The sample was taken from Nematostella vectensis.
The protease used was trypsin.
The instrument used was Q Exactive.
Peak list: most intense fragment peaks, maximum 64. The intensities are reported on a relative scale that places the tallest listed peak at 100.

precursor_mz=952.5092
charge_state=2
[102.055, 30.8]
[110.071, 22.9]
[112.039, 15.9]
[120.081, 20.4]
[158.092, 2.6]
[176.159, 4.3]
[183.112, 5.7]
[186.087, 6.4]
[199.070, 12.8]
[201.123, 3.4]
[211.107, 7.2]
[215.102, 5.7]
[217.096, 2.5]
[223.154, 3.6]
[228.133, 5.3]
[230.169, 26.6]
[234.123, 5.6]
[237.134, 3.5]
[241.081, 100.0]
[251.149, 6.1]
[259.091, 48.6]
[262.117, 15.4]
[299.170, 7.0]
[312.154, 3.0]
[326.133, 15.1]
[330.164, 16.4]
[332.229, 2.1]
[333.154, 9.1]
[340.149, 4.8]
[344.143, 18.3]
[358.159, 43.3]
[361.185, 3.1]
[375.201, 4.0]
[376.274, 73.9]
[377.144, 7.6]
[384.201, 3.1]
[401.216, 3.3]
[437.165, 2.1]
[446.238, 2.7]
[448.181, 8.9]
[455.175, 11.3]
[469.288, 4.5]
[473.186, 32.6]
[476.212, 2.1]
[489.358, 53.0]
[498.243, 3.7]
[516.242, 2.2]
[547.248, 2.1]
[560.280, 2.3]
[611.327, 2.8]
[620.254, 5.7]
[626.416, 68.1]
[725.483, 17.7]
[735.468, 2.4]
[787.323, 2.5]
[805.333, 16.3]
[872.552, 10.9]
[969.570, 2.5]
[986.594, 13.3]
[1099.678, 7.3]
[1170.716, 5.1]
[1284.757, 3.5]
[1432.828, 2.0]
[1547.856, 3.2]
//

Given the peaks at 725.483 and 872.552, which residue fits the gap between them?
The interval measures 147.069 and matches phenylalanine (F), residue mass 147.068.

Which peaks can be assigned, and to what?
y1 (376.274), y2 (489.358), y3 (626.416), y4 (725.483), y5 (872.552), y6 (986.594), y7 (1099.678), y8 (1170.716), y9 (1284.757), b2 (259.091), b3 (358.159), b4 (473.186), b5 (620.254), b7 (805.333), y6-NH3 (969.570), b2-H2O (241.081), b3-H2O (340.149), b4-H2O (455.175), b7-H2O (787.323), a1 (102.055), a3 (330.164), internal NA-CO (158.092), internal NA (186.087), internal VD (215.102), internal HL-CO (223.154), internal LN (228.133), internal FN-CO (234.123), internal VH (237.134), internal HL (251.149), internal FN (262.117), internal NAL (299.170), internal EVD-H2O (326.133), internal FNA (333.154), internal EVD (344.143), internal NFV (361.185), internal LNF (375.201), internal DFN (377.144), internal FVH (384.201), internal FNAL (446.238), internal DFNA (448.181), internal VDFN (476.212), internal NFVH (498.243), Imm-H (110.071), Imm-F (120.081), intact tag (230.169)

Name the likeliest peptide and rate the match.
1. [Acetyl]-SEVDFNALNFVHLK[TMT6plex], probability 0.99

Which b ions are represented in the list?
b2, b3, b4, b5 and b7.

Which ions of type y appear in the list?
y1, y2, y3, y4, y5, y6, y7, y8 and y9.

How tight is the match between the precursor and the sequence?
We calculate m/z 952.5094, so the error is -0.2 ppm.

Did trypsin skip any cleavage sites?
Zero missed sites.